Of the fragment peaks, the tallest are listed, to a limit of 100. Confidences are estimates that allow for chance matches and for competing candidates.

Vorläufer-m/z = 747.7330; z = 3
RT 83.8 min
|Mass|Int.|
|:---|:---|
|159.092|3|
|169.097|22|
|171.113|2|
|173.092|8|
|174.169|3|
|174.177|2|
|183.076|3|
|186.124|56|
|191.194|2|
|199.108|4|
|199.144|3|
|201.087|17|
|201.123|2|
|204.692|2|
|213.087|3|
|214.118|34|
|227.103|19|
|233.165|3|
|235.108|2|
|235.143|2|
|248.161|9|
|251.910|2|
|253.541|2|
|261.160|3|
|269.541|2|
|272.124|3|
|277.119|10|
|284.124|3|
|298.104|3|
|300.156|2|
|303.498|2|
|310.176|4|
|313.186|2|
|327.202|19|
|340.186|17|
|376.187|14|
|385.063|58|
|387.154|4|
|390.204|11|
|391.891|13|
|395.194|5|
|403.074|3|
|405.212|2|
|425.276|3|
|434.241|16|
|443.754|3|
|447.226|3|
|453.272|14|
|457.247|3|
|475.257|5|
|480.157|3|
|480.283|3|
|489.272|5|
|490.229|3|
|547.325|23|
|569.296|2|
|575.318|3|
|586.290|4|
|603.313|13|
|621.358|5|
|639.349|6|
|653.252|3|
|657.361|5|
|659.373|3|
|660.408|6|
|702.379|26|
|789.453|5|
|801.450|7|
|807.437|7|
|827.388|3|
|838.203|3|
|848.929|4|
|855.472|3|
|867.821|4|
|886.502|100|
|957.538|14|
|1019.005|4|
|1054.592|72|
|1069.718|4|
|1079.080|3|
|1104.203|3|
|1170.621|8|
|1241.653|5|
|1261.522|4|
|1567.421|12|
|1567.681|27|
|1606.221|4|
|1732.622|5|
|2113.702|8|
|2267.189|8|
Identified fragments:
159.092,immonium W
169.097,int. PA
171.113,int. VA
173.092,int. AE-CO
183.076,int. AE-H2O
186.124,a2
199.108,int. PE-CO
199.144,int. VV
201.087,int. AE
213.087,int. DP
214.118,b2
227.103,int. PE
233.165,int. IF-CO
248.161,y2
261.160,int. IF
272.124,int. AEA
277.119,int. FE
284.124,int. ADP
300.156,int. VAE
310.176,b3-NH3
327.202,b3
340.186,int. PEI
376.187,int. FEV
390.204,int. IFE
395.194,int. PAPE
434.241,y3
443.754,y7^2
453.272,int. PEIL
457.247,b4-NH3
475.257,int. FEVV
489.272,int. VIFE
547.325,y4
575.318,a5
586.290,b5-NH3
603.313,b5
621.358,int. PAPEIL
639.349,int. PEILW
660.408,y5
702.379,b6
789.453,y6
801.450,b7
886.502,y7
957.538,y8
1054.592,y9
Possible sequences:
#1 NVIFEVVAEADPAPEILWTK - 99%
Modifications: none
Theoretical neutral mass: 2240.1729 Da
Mass error: +1.9 ppm
Matched intensity: 70%
Neutral mass: 2240.177 Da
Residues the ladder does not order: N1-V2, F4-E5, A8-D11, T19-K20

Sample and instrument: The sample analysed here came from Schistosoma mansoni. Experimental condition: material: esophageal fragment; time: adult, 45 days after mouse infection. Enzymatic digestion was performed using trypsin.